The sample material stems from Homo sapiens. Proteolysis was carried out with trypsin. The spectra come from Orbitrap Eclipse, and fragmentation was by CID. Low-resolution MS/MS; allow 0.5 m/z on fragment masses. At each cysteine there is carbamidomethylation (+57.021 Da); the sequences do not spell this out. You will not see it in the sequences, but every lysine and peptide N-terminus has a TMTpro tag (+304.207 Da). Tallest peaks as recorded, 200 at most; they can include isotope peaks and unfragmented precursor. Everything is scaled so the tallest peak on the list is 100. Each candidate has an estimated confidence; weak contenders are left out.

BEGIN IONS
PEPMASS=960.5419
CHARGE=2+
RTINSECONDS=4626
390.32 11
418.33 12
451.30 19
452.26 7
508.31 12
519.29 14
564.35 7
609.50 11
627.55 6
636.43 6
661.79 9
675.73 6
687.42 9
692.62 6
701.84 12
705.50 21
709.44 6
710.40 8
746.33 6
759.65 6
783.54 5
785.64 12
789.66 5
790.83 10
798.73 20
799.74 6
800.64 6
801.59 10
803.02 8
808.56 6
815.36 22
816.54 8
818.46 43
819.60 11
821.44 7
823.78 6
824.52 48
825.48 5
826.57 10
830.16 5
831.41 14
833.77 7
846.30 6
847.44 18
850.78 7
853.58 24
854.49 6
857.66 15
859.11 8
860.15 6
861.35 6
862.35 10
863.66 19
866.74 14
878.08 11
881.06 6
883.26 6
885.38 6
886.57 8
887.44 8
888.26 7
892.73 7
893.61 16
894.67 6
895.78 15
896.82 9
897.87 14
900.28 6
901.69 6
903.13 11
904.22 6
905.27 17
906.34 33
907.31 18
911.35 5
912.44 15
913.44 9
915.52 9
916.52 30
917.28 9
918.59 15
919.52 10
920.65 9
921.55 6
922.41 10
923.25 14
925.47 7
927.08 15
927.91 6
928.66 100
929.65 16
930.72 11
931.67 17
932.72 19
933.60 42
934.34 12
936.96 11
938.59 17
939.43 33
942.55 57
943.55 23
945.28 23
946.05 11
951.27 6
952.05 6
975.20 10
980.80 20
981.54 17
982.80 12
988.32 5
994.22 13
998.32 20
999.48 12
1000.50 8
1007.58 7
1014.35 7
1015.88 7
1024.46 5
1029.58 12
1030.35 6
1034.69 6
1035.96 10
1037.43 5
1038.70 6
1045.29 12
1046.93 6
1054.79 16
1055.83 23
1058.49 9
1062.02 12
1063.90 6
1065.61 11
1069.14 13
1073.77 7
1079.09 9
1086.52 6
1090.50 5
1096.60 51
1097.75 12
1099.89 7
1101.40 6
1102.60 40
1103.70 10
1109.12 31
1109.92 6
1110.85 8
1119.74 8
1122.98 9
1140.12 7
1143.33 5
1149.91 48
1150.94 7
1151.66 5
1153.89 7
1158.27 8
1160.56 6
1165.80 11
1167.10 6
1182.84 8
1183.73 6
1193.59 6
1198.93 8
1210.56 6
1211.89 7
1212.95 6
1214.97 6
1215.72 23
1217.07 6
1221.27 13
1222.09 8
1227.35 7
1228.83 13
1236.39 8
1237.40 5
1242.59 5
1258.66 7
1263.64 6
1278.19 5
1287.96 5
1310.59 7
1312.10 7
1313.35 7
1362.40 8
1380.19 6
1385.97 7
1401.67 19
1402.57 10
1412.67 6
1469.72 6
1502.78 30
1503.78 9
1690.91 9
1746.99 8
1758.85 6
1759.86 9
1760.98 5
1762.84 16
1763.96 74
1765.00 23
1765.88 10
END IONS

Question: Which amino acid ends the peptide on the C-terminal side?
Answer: Lysine, i.e. K.

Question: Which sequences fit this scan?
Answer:
- ITWLYDNTTGK - almost certain, 99%

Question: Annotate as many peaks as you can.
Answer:
* 451.30 = y1
* 508.31 = y2
* 609.50 = y3
* 710.40 = y4
* 824.52 = y5
* 939.43 = y6
* 1102.60 = y7
* 1215.72 = y8
* 1401.67 = y9
* 1502.78 = y10
* 418.33 = b1
* 519.29 = b2
* 705.50 = b3
* 818.46 = b4
* 981.54 = b5
* 1096.60 = b6
* 1412.67 = b9
* 1469.72 = b10
* 687.42 = b3-H2O
* 1193.59 = b7-NH3
* 390.32 = a1
* 452.26 = y1 13C
* 819.60 = b4 13C
* 825.48 = y5 13C
* 1097.75 = b6 13C
* 1103.70 = y7 13C
* 1402.57 = y9 13C
* 1503.78 = y10 13C

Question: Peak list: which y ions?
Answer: y1, y2, y3, y4, y5, y6, y7, y8, y9 and y10.